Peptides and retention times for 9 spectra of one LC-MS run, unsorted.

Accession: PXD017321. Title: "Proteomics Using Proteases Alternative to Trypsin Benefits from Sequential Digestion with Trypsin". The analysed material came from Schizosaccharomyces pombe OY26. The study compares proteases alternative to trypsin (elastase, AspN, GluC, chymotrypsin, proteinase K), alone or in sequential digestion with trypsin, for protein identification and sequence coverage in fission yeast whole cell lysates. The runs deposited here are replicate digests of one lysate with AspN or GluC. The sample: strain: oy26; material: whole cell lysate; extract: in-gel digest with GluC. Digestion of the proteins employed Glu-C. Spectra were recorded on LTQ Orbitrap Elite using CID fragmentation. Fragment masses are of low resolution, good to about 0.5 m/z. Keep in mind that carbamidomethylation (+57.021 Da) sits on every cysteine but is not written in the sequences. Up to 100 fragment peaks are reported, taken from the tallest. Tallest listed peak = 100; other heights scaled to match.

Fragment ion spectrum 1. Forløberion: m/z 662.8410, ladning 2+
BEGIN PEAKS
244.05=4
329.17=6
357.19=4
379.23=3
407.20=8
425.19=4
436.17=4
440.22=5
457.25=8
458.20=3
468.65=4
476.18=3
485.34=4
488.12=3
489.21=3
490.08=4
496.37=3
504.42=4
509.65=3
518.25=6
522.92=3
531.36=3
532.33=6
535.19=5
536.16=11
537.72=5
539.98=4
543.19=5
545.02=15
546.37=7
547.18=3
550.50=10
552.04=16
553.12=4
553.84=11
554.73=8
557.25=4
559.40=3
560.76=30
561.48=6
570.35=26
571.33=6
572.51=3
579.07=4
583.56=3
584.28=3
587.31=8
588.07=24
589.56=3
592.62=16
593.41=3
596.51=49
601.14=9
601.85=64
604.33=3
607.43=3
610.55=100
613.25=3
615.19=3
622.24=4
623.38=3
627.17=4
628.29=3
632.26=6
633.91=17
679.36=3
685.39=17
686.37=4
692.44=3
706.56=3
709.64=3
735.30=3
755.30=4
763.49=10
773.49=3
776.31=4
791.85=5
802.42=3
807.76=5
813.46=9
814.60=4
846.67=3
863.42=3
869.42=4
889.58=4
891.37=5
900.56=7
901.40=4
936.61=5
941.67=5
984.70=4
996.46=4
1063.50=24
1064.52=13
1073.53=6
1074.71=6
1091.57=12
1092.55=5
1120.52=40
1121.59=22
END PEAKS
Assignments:
  425.19 y4
  755.30 y7 +DQS
  996.46 y9 +QL
  329.17 b3 +KSI
  457.25 b4 +Q
  570.35 b5 +L
  685.39 b6 +D
  813.46 b7 +Q
  900.56 b8 +S
  1063.50 b9 +Y
  1120.52 b10 +G
  560.76 b10 2+
  610.55 b11 2+ +V
  622.24 y6-H2O
  1091.57 y10-H2O
  440.22 b4-NH3
  407.20 y4-H2O or b7 2+
  458.20 b4 isotope
  571.33 b5 isotope
  686.37 b6 isotope
  814.60 b7 isotope
  901.40 b8 isotope
  1064.52 b9 isotope
  1121.59 b10 isotope
Sequence: KSIQLDQSYGVS
Confidence: almost certain
Retention time: 66.7 min

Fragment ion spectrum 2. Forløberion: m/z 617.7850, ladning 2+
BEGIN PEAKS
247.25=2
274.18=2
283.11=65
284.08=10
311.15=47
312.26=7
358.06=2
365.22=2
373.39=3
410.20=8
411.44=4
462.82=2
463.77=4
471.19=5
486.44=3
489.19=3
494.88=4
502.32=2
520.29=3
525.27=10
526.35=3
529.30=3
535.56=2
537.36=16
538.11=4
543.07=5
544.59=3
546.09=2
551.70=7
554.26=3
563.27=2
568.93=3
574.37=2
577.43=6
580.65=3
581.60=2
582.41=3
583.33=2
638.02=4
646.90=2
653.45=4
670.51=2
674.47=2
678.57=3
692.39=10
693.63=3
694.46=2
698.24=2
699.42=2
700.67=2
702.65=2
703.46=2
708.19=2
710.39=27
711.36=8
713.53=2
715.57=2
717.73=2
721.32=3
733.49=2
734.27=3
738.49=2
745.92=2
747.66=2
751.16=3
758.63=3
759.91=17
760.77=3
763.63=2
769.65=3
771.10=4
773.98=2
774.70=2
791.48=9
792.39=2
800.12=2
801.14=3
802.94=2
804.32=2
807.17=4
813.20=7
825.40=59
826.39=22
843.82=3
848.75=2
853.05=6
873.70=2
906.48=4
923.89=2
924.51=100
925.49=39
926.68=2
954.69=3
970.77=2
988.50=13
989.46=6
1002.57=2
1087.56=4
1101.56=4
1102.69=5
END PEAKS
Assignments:
  247.25 y2 +LD
  653.45 y5 +KYD
  825.40 y7 +DG
  924.51 y8 +V
  1087.56 y9 +Y
  311.15 b2 +FY
  410.20 b3 +V
  582.41 b5 +DG
  988.50 b8 +KYD
  1101.56 b9 +L
  906.48 y8-H2O
  283.11 a2
  525.27 y4 or b4
  692.39 b6-H2O or y6-H2O
  710.39 y6 or b6
  826.39 y7 isotope
  925.49 y8 isotope
  989.46 b8 isotope
Sequence: FYVDGKYDLD
Confidence: almost certain
Retention time: 84.3 min

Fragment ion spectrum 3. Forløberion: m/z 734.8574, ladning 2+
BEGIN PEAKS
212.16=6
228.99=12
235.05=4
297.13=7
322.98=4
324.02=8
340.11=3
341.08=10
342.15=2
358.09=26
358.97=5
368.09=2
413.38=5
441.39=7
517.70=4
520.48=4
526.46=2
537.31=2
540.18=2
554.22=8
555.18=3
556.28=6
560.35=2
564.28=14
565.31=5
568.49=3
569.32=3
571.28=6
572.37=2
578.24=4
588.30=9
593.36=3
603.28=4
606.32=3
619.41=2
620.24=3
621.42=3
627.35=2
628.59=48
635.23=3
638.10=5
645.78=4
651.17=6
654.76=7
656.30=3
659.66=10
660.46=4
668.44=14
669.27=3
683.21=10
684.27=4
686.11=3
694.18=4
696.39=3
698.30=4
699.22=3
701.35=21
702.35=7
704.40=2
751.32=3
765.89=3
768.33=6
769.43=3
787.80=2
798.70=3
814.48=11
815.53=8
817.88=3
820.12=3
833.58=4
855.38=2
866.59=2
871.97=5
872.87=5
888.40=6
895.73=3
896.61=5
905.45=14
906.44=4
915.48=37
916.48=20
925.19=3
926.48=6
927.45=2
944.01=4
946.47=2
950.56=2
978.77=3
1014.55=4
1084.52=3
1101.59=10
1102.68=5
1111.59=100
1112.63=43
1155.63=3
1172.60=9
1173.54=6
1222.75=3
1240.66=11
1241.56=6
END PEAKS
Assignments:
  297.13 y2 +YD
  368.09 y3 +A
  564.28 y5 +PV
  701.35 y6 +H
  814.48 y7 +L
  915.48 y8 +T
  1014.55 y9 +V
  1111.59 y10 +P
  1240.66 y11 +E
  228.99 b2 +NN
  358.09 b3 +E
  554.22 b5 +PV
  768.33 b7 +TL
  905.45 b8 +H
  1101.59 b10 +PV
  1172.60 b11 +A
  668.44 b12 2+ +Y
  212.16 b2-NH3
  340.11 b3-H2O
  341.08 b3-NH3
  537.31 b5-NH3
  888.40 b8-NH3
  1084.52 b10-NH3
  1155.63 b11-NH3
  627.35 a6
  358.97 b3 isotope
  555.18 b5 isotope
  565.31 y5 isotope
  702.35 y6 isotope
  769.43 b7 isotope
  906.44 b8 isotope
  916.48 y8 isotope
  1102.68 b10 isotope
  1112.63 y10 isotope
  1173.54 b11 isotope
  1241.56 y11 isotope
Sequence: NNEPVTLHPVAYD
Confidence: almost certain
Retention time: 74.5 min

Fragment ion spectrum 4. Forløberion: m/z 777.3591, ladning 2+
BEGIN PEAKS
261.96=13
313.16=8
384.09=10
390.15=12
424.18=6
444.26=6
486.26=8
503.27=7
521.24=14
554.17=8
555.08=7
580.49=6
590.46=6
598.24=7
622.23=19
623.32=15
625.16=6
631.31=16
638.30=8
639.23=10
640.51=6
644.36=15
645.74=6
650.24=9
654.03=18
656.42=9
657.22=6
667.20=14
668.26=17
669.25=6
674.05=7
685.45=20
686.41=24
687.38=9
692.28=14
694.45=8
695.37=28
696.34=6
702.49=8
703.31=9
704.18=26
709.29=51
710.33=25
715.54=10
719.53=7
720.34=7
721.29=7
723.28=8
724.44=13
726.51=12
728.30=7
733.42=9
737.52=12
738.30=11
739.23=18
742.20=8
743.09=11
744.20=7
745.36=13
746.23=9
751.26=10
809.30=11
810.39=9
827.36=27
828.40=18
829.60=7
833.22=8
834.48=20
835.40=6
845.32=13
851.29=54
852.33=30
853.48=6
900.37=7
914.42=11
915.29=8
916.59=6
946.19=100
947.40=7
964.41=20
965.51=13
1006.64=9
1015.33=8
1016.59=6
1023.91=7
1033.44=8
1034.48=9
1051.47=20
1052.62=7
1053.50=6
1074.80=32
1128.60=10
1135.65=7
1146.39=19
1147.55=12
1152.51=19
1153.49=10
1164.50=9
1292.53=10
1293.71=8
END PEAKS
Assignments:
  261.96 y2 +NE
  390.15 y3 +K
  521.24 y4 +M
  622.23 y5 +T
  709.29 y6 +S
  851.29 y8 +AA
  964.41 y9 +I
  1051.47 y10 +S
  1152.51 y11 +T
  703.31 b7
  845.32 b9 +AA
  1164.50 b12 +STM
  1292.53 b13 +K
  692.28 y6-NH3
  1034.48 y10-NH3
  313.16 b3-H2O
  384.09 b4-H2O
  486.26 b5-NH3
  827.36 b9-H2O
  914.42 b10-H2O
  1015.33 b11-H2O
  1146.39 b12-H2O
  710.33 y6 isotope
  828.40 b9-H2O isotope
  852.33 y8 isotope
  915.29 b10-H2O isotope
  965.51 y9 isotope
  1052.62 y10 isotope
  1147.55 b12-H2O isotope
  1153.49 y11 isotope
  1293.71 b13 isotope
Sequence: DNTATSIAASTMKNE
Confidence: almost certain
Retention time: 70.9 min

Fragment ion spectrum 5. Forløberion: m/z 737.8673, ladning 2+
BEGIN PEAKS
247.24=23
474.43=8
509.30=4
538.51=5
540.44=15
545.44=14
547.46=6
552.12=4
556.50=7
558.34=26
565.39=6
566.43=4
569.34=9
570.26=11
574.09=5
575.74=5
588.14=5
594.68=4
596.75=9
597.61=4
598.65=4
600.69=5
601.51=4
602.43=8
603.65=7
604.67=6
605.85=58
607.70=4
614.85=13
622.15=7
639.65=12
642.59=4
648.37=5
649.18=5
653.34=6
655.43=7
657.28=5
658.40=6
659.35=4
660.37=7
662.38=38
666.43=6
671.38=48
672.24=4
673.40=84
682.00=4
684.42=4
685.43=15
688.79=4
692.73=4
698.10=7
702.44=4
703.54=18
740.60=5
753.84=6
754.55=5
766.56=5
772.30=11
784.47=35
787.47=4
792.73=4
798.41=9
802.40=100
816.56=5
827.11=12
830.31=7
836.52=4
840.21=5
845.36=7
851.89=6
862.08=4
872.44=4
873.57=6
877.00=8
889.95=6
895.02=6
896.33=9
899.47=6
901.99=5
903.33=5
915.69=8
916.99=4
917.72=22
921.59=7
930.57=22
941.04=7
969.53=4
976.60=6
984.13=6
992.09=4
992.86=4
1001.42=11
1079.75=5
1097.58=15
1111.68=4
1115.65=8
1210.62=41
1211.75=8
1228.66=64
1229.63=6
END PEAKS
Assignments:
  247.24 y2 +LD
  558.34 y5 +PTI
  673.40 y6 +D
  772.30 y7 +V
  873.57 y8 +T
  930.57 y9 +G
  1001.42 y10 +A
  545.44 b6
  602.43 b7 +G
  703.54 b8 +T
  802.40 b9 +V
  917.72 b10 +D
  1115.65 b12 +PT
  1228.66 b13 +I
  540.44 y5-H2O
  655.43 y6-H2O
  754.55 y7-H2O
  685.43 b8-H2O
  784.47 b9-H2O
  899.47 b10-H2O
  1097.58 b12-H2O
  1210.62 b13-H2O
  1211.75 b13-H2O isotope
  1229.63 b13 isotope
Sequence: VTDSAAGTVDPTILD
Confidence: almost certain
Retention time: 95.3 min

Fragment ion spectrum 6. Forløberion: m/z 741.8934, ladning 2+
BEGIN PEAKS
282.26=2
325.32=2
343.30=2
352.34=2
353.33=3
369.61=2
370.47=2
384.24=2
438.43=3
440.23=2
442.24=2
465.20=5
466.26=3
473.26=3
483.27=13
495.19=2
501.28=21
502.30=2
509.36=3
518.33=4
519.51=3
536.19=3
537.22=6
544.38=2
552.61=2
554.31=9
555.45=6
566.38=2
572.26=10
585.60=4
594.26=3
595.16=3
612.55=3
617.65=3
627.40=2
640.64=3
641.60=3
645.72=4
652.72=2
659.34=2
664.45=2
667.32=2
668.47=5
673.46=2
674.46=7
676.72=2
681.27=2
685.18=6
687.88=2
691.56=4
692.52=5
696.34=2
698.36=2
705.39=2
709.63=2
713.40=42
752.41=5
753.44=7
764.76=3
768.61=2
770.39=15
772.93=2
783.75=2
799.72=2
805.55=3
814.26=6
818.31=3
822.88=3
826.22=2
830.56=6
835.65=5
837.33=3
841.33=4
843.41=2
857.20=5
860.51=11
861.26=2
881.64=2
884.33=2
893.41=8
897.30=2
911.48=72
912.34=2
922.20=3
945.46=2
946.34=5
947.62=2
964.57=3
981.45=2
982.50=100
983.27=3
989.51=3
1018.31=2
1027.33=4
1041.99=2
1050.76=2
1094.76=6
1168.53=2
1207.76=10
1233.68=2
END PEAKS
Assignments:
  713.40 y7
  911.48 y9 +PT
  982.50 y10 +A
  501.28 b5
  572.26 b6 +A
  770.39 b8 +PT
  1207.76 b13
  696.34 y7-NH3
  483.27 b5-H2O
  554.31 b6-H2O
  752.41 b8-H2O
  753.44 b8-NH3
  473.26 a5
  544.38 a6
  912.34 y9 isotope
Sequence: LSNSVAPTPGGILQE
Confidence: almost certain
Retention time: 94.3 min

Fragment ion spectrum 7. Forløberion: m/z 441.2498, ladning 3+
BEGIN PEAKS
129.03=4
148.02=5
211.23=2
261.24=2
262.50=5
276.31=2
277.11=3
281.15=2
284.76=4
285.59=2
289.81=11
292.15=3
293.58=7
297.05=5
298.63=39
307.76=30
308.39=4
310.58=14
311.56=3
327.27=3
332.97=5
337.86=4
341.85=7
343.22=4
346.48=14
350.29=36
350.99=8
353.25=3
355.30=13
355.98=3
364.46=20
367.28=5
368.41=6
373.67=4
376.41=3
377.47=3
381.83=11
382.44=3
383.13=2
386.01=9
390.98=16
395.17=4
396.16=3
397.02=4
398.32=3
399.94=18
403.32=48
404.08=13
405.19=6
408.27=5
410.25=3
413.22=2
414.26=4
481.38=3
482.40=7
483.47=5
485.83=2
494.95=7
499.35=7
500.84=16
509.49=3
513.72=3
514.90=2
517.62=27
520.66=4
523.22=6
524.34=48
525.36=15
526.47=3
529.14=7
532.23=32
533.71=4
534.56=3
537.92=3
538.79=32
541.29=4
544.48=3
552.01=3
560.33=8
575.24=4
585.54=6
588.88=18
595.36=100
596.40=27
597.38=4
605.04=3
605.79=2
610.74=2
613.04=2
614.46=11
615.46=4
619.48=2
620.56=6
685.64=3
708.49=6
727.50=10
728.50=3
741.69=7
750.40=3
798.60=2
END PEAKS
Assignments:
  524.34 y4
  595.36 y5 +A
  708.49 y6 +L
  403.32 y7 2+ +P
  614.46 b6
  307.76 b6 2+
  727.50 b7 +L
  364.46 b7 2+
  798.60 b8 +A
  399.94 b8 2+
  499.35 b5-H2O
  298.63 y5 2+ or b6-H2O 2+
  525.36 y4 isotope
  596.40 y5 isotope
  615.46 b6 isotope
  728.50 b7 isotope
Sequence: LKSTSPLAVKYD
Confidence: almost certain
Retention time: 59.0 min

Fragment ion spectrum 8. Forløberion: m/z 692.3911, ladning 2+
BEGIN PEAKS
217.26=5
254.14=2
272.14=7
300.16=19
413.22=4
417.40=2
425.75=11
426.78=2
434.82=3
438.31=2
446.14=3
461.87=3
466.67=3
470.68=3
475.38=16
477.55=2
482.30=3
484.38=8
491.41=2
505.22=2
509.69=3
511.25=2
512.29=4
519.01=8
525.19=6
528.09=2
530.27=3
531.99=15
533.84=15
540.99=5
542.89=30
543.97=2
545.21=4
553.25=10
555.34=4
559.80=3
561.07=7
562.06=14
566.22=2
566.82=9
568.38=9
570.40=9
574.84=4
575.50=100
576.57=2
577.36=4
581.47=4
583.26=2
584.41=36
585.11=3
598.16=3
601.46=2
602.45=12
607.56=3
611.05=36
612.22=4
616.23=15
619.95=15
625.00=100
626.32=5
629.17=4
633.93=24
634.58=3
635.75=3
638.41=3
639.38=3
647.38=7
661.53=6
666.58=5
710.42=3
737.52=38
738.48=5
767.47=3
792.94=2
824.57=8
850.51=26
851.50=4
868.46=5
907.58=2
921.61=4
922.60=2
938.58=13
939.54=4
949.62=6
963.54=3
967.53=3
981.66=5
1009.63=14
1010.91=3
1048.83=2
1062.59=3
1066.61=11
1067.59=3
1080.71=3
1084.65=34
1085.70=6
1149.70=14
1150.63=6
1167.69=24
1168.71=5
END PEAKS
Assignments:
  217.26 y2 +VV
  647.38 y7
  1084.65 y11
  542.89 y11 2+
  300.16 b2 +LW
  553.25 b4 +PR
  666.58 b5 +I
  737.52 b6 +A
  824.57 b7 +S
  938.58 b8 +N
  1009.63 b9 +A
  1066.61 b10 +G
  1167.69 b11 +T
  584.41 b11 2+
  633.93 b12 2+ +V
  921.61 b8-NH3
  1149.70 b11-H2O
  575.50 b11-H2O 2+
  625.00 b12-H2O 2+
  272.14 a2
  638.41 a5
  533.84 b10 2+ or y11-H2O 2+
  738.48 b6 isotope
  922.60 b8-NH3 isotope
  939.54 b8 isotope
  1085.70 y11 isotope
  1168.71 b11 isotope
Sequence: LWPRIASNAGTVV
Confidence: almost certain
Retention time: 88.2 min

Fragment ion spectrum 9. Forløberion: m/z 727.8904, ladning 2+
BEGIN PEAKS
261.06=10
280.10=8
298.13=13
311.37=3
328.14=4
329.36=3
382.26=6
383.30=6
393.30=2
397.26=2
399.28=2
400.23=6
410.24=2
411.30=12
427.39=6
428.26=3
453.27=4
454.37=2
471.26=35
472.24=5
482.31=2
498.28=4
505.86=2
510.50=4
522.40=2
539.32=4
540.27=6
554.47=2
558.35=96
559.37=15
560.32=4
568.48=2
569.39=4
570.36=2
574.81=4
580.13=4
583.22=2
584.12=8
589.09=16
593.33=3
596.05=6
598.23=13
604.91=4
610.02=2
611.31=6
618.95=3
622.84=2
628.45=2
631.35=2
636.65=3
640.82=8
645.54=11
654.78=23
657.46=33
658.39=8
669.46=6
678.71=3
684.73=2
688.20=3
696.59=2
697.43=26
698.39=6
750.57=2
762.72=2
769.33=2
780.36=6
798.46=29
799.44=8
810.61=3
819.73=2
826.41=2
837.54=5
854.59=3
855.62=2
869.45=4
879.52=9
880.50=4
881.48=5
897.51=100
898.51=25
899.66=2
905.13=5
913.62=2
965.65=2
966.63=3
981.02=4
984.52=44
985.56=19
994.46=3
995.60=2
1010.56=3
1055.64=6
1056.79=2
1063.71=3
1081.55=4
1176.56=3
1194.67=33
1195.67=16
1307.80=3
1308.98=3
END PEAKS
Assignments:
  261.06 y2 +LE
  558.35 y5 +PSI
  657.46 y6 +V
  984.52 y9 +PTE
  1055.64 y10 +A
  400.23 b4
  471.26 b5 +A
  568.48 b6 +P
  669.46 b7 +T
  798.46 b8 +E
  897.51 b9 +V
  994.46 b10 +P
  1081.55 b11 +S
  1194.67 b12 +I
  1307.80 b13 +L
  382.26 b4-H2O
  383.30 b4-NH3
  453.27 b5-H2O
  780.36 b8-H2O
  879.52 b9-H2O
  645.54 b13-H2O 2+
  472.24 b5 isotope
  559.37 y5 isotope
  658.39 y6 isotope
  799.44 b8 isotope
  898.51 b9 isotope
  985.56 y9 isotope
  995.60 b10 isotope
  1056.79 y10 isotope
  1195.67 b12 isotope
  1308.98 b13 isotope
Sequence: AEKAAPTEVPSILE
Confidence: almost certain
Retention time: 82.2 min